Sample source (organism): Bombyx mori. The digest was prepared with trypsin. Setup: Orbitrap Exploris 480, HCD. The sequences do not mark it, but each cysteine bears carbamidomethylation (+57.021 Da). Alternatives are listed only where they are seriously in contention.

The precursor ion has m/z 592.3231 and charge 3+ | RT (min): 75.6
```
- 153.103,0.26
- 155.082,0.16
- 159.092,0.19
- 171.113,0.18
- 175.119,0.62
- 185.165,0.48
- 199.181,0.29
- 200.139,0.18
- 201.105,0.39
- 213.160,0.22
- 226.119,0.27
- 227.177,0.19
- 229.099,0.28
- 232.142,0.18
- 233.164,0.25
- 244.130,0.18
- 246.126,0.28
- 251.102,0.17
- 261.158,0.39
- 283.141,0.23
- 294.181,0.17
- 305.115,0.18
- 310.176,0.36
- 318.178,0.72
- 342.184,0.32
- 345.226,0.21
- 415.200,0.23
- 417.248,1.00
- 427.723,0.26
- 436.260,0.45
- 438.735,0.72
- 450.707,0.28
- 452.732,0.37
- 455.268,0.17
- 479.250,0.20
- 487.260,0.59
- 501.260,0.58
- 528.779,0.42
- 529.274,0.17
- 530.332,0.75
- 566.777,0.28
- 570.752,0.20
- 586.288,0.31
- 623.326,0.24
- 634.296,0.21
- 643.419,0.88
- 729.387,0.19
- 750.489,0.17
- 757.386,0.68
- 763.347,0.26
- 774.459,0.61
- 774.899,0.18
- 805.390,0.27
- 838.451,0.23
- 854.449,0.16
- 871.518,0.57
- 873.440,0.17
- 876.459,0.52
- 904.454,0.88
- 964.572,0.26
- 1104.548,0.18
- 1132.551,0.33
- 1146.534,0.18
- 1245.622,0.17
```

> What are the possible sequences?
VKDREEFPMLIVGNK
P(correct): 99%

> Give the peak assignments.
{"417.248": "y4", "643.419": "y6", "904.454": "b7", "530.332": "y5", "318.178": "y3", "757.386": "b6", "774.459": "y7", "501.260": "b8^2+", "871.518": "y8", "876.459": "a7", "185.165": "int IV-CO", "436.260": "y8^2+", "261.158": "y2", "201.105": "int PM-CO", "452.732": "b7^2+", "1132.551": "b9", "342.184": "int PML", "199.181": "int LI-CO", "566.777": "b9^2+", "229.099": "int PM", "623.326": "b10^2+", "838.451": "y14^2+", "213.160": "int IV", "227.177": "int LI", "244.130": "y2-NH3", "529.274": "int KDRE", "455.268": "int PMLI", "1245.622": "b10"}

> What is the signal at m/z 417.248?
Ion y4 is the peak at m/z 417.248: the last 4 residues (VGNK), charge 1+.